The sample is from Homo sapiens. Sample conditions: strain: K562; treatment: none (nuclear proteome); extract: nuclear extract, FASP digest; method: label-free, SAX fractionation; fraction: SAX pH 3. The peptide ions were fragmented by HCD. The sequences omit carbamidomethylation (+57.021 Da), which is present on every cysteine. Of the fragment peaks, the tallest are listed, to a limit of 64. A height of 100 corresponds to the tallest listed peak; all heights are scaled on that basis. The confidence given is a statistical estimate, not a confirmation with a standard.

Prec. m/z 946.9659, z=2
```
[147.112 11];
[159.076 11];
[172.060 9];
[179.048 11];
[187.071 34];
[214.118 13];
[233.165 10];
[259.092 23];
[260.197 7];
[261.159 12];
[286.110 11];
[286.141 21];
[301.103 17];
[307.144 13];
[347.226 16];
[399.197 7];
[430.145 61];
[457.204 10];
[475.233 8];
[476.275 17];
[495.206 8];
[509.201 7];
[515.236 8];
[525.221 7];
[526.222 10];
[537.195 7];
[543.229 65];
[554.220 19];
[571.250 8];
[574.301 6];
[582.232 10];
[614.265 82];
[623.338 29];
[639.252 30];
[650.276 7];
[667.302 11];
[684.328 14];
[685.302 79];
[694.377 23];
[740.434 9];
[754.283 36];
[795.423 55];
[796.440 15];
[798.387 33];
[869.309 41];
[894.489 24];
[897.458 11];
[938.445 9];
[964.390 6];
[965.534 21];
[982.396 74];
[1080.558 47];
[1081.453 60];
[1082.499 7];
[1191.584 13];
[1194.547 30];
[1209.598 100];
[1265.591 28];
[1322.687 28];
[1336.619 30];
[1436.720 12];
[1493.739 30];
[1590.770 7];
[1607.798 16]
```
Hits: {"DAVNGNIEDAVTAFESIK": "99%"}
Chemical formula: C81H129N21O31
Calculated mass: 1891.9163 Da
Mass error: +0.5 ppm
Explained intensity: 46%
Neutral mass: 1891.917 Da
Residues the ladder does not order: D1-A2
What each peak is:
1209.60 → y11
982.40 → b10-NH3
795.42 → y7
1080.56 → y10
187.07 → b2
1493.74 → y14
623.34 → y5
1322.69 → y12
894.49 → y8
694.38 → y6
286.14 → b3
965.53 → y9
554.22 → b6-NH3
476.28 → y4
1607.80 → y15
347.23 → y3
684.33 → b7
214.12 → internal VN
1191.58 → y11-H2O
1436.72 → y13
159.08 → a2
667.30 → b7-NH3
147.11 → y1
457.20 → b5
938.45 → precursor-NH3²⁺
571.25 → b6
260.20 → y2
1590.77 → y15-NH3
399.20 → internal NGNI